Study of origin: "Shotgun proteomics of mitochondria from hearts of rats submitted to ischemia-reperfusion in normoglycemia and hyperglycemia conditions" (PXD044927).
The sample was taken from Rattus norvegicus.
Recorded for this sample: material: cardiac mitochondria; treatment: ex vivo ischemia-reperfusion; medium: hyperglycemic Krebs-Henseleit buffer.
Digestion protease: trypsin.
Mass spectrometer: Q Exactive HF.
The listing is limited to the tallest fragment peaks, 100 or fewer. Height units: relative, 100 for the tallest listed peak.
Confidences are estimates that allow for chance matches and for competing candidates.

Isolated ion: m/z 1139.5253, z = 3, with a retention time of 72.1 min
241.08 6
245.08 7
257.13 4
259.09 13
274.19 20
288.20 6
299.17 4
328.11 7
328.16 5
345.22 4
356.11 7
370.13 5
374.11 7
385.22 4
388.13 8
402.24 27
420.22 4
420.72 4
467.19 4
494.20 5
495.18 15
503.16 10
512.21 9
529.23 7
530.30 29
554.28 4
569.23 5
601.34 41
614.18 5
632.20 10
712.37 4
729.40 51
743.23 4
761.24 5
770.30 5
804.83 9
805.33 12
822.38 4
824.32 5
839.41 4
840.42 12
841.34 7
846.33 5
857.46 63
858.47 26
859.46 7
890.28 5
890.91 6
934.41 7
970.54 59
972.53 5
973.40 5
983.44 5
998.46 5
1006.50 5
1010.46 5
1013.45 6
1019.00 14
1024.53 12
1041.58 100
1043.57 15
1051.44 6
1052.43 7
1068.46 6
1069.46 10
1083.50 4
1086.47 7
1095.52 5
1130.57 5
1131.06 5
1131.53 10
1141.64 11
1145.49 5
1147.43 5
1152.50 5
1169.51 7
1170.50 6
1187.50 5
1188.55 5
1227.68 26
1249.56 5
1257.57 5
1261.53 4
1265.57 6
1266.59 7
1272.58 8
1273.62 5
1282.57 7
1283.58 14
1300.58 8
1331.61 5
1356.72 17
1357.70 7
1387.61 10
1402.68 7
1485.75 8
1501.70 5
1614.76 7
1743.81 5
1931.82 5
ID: GNNSGVGSNADLTIEEDEEEESVALQQAQQVR, probability 0.90
Elemental formula: C137H222N42O60
Precursor mass error: -2.1 ppm
Cleavages seen: 14 of 31
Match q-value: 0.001
Taxon: Rattus norvegicus
Peak annotations: [(1041.58, "y9"), (857.46, "y7"), (970.54, "y8"), (729.40, "y6"), (601.34, "y5"), (530.30, "y4"), (402.24, "y3"), (1227.68, "y11"), (274.19, "y2"), (1356.72, "y12"), (1283.58, "b14-NH3"), (259.09, "internal EE"), (840.42, "y7-NH3"), (1069.46, "b12-NH3"), (503.16, "internal EEDE"), (512.21, "b6-NH3"), (388.13, "internal EEE"), (1485.75, "y13"), (841.34, "b10-NH3"), (1086.47, "b12"), (1169.51, "b13-H2O"), (245.08, "internal ED"), (529.23, "b6"), (1614.76, "y30-NH3++"), (241.08, "internal EE-H2O"), (1068.46, "b12-H2O"), (1170.50, "b13-NH3"), (370.13, "internal EEE-H2O"), (1931.82, "b19"), (770.30, "b9-NH3"), (569.23, "b7-NH3"), (973.40, "b11"), (712.37, "y6-NH3"), (420.72, "y7-NH3++"), (385.22, "y3-NH3"), (257.13, "internal QQ")]